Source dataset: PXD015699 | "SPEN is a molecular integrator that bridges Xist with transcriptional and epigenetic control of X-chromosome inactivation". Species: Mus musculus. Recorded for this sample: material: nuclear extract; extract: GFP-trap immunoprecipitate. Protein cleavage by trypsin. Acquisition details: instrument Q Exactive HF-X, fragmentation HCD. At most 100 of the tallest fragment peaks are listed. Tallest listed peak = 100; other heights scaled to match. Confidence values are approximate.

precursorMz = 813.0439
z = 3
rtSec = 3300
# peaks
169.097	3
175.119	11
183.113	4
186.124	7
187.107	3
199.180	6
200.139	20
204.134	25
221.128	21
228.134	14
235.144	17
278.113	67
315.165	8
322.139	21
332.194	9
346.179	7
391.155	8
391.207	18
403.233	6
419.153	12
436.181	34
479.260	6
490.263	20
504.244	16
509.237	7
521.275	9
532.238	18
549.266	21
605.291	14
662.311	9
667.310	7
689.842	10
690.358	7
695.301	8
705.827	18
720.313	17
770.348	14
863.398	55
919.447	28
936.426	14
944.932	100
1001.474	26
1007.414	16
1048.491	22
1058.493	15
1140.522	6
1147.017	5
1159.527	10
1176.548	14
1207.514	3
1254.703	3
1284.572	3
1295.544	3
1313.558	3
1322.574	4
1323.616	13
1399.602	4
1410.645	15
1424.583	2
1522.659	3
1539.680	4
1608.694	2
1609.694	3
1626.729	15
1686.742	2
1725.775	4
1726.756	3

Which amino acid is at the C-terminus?
Lysine [K].

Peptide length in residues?
22 residues long.

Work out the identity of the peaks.
204.134 y2 +GK
332.194 y3 +Q
403.233 y4 +A
490.263 y5 +S
605.291 y6 +D
720.313 y7 +D
919.447 y9 +AK
1048.491 y10 +E
1176.548 y11 +Q
1323.616 y12 +F
662.311 y12++
1410.645 y13 +S
705.827 y13++
1539.680 y14 +E
770.348 y14++
1626.729 y15 +S
1725.775 y16 +V
863.398 y16++
944.932 y17++ +Y
1001.474 y18++ +I
1058.493 y19++ +N
322.139 b3 +SAY
436.181 b4 +N
549.266 b5 +I
186.124 y2-H2O
187.107 y2-NH3
315.165 y3-NH3
1159.527 y11-NH3
1522.659 y14-NH3
1608.694 y15-H2O
1609.694 y15-NH3
936.426 y17-NH3++
419.153 b4-NH3
532.238 b5-NH3
695.301 b6-NH3
200.139 internal AK
228.134 internal NI
278.113 internal YN

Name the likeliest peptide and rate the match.
SAYNIYVSESFQEAKDDSAQGK, probability 99%